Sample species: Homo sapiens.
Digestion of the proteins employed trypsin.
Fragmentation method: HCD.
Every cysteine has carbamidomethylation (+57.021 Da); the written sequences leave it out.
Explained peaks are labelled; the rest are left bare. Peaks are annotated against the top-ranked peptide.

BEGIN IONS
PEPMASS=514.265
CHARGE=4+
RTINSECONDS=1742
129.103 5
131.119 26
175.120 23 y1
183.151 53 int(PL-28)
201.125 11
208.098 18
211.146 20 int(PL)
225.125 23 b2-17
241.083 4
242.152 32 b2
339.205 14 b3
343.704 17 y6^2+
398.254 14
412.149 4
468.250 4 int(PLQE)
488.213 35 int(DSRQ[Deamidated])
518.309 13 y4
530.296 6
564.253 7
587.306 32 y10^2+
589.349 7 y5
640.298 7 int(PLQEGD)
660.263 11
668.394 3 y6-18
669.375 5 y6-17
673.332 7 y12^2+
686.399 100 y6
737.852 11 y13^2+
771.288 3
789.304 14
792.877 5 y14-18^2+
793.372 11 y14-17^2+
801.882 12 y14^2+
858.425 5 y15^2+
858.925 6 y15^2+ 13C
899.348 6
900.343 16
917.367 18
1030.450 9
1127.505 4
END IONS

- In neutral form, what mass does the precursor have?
  (m/z − 1.00728) × 4 = 2053.031 Da.

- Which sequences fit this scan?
  LQPLQEGDSRQ[Deamidated]DPASQKR
Certainty: confident

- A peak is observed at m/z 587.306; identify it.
  Assignment for m/z 587.306: y10^2+, i.e. the last 10 residues (SRQDPASQKR), charge 2+.

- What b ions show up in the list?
  b2 and b3.